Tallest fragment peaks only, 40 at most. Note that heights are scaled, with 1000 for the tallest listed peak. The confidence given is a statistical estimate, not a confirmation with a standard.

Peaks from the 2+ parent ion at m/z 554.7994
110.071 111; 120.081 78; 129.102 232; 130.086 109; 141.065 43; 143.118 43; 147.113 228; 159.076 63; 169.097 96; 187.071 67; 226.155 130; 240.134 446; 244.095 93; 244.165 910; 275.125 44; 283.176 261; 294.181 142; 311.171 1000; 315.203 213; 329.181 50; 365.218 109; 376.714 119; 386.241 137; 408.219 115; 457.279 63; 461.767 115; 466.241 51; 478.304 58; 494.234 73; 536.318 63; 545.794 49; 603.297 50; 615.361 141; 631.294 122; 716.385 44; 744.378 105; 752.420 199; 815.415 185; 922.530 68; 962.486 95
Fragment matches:
110.071,Imm-H
120.081,Imm-F
129.102,y(1)-H2O
130.086,y(1)-NH3
147.113,y(1)
159.076,a(2)
187.071,b(2)
244.095,b(3)
294.181,y(2)
365.218,y(3)
376.714,y(6) 2+
461.767,y(8) 2+
466.241,a(5)
478.304,y(4)
494.234,b(5)
545.794,precursor-H2O 2+
603.297,a(6)
615.361,y(5)
631.294,b(6)
716.385,a(7)
744.378,b(7)
752.420,y(6)
815.415,b(8)
922.530,y(8)
962.486,b(9)
Best candidate: GEGIHHIAFK
How sure: confident, 99%
PTMs: none | Molecular formula: C51H77N15O13 | Bonds covered: 8 of 9 | Residues the ladder does not order: G1-E2

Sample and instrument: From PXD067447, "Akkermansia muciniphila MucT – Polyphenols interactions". Sample source (organism): Akkermansia muciniphila ATCC BAA-835. The sample: strain: MucT (ATCC BAA-835); material: cells; medium: basal medium; treatment: vehicle control; time: 21 h. The peptides come from proteins digested with trypsin. Instrument: Orbitrap Exploris 480; fragmentation: HCD.